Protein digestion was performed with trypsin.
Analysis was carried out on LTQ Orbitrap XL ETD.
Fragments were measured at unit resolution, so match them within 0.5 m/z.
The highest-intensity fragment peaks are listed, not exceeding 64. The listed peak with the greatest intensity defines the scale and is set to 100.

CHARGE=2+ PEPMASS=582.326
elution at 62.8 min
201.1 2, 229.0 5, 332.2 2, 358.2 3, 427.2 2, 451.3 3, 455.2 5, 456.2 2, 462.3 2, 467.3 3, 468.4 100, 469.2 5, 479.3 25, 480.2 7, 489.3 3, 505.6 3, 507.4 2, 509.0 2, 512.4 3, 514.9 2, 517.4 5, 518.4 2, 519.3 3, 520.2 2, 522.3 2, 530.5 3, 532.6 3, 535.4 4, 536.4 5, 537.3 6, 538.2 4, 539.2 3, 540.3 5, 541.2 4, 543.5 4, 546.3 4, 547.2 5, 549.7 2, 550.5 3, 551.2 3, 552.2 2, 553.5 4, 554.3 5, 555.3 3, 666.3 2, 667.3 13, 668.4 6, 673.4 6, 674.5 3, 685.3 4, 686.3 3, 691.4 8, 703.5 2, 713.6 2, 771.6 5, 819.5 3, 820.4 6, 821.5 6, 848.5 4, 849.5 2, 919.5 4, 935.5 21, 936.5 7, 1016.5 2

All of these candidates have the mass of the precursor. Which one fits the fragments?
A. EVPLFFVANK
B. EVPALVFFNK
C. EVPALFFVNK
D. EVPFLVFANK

D
Match counts for b and y ions: 5 for A, 5 for B, 5 for C and 8 for D.

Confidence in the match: confident, 98%
Fragment matches: a2+ at 201.1; b2+ at 229.0; y3+ at 332.2; b4-H2O+ at 455.2; y8++ at 468.4; y4+ at 479.3; y4+ M+1 at 480.2; b6-H2O+ at 667.3; b6-H2O+ M+1 at 668.4; b6+ at 685.3; y6+ at 691.4; y7-NH3+ at 821.5; y8+ at 935.5; y8+ M+1 at 936.5